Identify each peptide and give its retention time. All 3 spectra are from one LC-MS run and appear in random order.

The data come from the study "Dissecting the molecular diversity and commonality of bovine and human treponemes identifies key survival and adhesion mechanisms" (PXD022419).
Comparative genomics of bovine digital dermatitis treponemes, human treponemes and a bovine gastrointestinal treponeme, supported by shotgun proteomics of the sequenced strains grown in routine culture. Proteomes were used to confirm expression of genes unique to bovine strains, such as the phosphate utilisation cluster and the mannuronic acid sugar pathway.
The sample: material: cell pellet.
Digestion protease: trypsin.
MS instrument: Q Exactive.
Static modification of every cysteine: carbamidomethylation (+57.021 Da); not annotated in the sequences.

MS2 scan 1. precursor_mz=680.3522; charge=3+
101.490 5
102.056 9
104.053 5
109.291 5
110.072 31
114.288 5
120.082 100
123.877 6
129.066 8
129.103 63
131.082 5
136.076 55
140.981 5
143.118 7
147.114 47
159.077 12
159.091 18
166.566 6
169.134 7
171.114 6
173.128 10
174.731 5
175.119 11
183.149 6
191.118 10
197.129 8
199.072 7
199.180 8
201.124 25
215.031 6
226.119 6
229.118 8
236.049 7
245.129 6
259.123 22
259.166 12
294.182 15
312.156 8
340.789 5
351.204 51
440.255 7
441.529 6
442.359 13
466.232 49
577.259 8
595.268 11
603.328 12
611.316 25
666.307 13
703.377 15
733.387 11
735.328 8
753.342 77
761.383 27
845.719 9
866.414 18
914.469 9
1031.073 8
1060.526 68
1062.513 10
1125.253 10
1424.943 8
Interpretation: KLFENEIADLISAEN[+0.9840]GFK (99%)
Ions assigned:
120.08 → immonium F
753.34 → y7
1060.53 → b9
129.10 → y1-H2O
351.20 → y3
466.23 → y4
147.11 → y1
761.38 → b6
201.12 → int IS
866.41 → y8
294.18 → y2
666.31 → y6
159.08 → int SA
733.39 → a6
595.27 → y5
173.13 → int IS-CO
102.06 → immonium E
229.12 → int DL
577.26 → y5-H2O
735.33 → y7-H2O
131.08 → int SA-CO
Retention time: 71.2 min

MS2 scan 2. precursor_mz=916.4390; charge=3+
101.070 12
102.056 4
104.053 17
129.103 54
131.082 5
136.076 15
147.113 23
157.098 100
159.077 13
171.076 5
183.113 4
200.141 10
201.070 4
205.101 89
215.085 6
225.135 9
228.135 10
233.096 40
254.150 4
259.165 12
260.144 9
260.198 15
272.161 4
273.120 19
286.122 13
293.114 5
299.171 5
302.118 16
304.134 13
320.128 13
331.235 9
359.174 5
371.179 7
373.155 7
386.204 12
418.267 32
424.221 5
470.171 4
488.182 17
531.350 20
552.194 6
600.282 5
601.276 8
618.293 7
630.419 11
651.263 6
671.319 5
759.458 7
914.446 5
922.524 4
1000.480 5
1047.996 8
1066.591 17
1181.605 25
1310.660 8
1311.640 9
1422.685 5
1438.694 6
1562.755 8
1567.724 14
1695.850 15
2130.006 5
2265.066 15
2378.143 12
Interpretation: TMSANLMTAMKEQEN[+0.9840]GSYEVLSAIK (99%)
Ions assigned:
205.10 → a2
129.10 → y1-H2O
233.10 → b2
418.27 → y4
1181.61 → y11
147.11 → y1
531.35 → y5
273.12 → int SAN
104.05 → immonium M
1066.59 → y10
488.18 → b5-NH3
302.12 → b3-H2O
136.08 → immonium Y
1695.85 → y15
260.20 → y2
320.13 → b3
159.08 → int SA
286.12 → int MTA-H2O
304.13 → int MTA
101.07 → immonium Q
386.20 → int KEQ
630.42 → y6
200.14 → int NL-CO
228.14 → int NL
331.24 → y3
260.14 → int MK
1310.66 → y12
373.16 → b4-H2O
759.46 → y7
618.29 → b6
1438.69 → y13
215.09 → b2-H2O
299.17 → int ANL
2130.01 → y19
131.08 → int SA-CO
359.17 → int NLM
293.11 → int YE
600.28 → b6-H2O
272.16 → int LSA
922.52 → y8
102.06 → immonium E
254.15 → int LSA-H2O
Retention time: 63.2 min

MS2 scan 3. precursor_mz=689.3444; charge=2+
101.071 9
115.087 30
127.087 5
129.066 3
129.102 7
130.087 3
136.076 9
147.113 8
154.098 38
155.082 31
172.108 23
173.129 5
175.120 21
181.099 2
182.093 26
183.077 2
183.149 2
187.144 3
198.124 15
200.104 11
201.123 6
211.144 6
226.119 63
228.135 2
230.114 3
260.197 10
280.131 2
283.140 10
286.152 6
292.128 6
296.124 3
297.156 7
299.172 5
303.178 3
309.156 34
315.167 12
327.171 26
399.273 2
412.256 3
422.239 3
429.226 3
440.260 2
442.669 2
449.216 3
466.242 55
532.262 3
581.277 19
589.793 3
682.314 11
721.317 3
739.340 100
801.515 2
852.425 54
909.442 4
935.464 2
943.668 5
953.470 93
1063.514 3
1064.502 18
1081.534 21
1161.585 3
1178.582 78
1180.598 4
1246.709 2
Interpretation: QAPQTIGTDYQR (99%)
Ions assigned:
739.34 → y6
953.47 → y8
1178.58 → y10
226.12 → int PQ
466.24 → y3
852.43 → y7
182.09 → b2-H2O
172.11 → a2
175.12 → y1
1081.53 → y9
1064.50 → y9-NH3
198.12 → int PQ-CO
200.10 → b2
682.31 → y5
136.08 → immonium Y
101.07 → a1
297.16 → b3
292.13 → int YQ
286.15 → y2-NH3
1063.51 → y9-H2O
532.26 → y9-H2O(2+)
589.79 → y10(2+)
230.11 → int QT
303.18 → y2
449.22 → y3-NH3
935.46 → y8-H2O
280.13 → b3-NH3
183.08 → b2-NH3
Retention time: 29.6 min